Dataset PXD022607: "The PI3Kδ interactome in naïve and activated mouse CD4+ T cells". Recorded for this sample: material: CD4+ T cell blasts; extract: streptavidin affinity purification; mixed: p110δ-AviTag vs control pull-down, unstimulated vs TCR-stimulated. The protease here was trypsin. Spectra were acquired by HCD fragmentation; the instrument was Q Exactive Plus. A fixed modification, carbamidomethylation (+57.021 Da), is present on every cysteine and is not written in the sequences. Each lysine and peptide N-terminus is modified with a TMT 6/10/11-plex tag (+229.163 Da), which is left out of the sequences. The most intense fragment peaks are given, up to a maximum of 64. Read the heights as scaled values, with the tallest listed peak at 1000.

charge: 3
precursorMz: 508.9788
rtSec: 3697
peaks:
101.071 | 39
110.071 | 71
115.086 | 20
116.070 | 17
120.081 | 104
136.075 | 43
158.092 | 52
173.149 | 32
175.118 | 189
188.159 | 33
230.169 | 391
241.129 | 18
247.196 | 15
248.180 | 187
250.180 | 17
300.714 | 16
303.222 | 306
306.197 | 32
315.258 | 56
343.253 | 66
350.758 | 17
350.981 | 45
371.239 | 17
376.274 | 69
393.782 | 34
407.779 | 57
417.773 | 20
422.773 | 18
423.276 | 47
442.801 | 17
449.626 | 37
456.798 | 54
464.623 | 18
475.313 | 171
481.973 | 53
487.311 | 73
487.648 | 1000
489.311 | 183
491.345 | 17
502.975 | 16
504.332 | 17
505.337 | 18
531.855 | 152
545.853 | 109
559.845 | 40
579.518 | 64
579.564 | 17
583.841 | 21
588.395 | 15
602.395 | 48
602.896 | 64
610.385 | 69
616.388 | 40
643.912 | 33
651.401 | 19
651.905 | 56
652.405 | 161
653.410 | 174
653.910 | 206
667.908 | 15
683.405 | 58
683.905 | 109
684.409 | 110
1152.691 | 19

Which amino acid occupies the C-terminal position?
It is arginine (R).

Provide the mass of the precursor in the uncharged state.
1523.915 Da, i.e. (m/z − 1.00728) × 3.

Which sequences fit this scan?
IKNYILM[+15.9949]R
Chance of being right: 99%
Other possibilities: n/a

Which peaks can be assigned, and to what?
[(136.075, "immonium Y"), (158.092, "y1-17"), (175.118, "y1"), (230.169, "cleaved tag"), (315.258, "a1"), (343.253, "b1"), (350.758, "b2(2+)"), (371.239, "y3-64"), (407.779, "b3(2+)"), (487.648, "parent-64(3+)"), (489.311, "b4(2+)"), (502.975, "parent-18(3+)"), (545.853, "b5(2+)"), (602.395, "b6(2+)"), (602.896, "b6(2+) isotope")]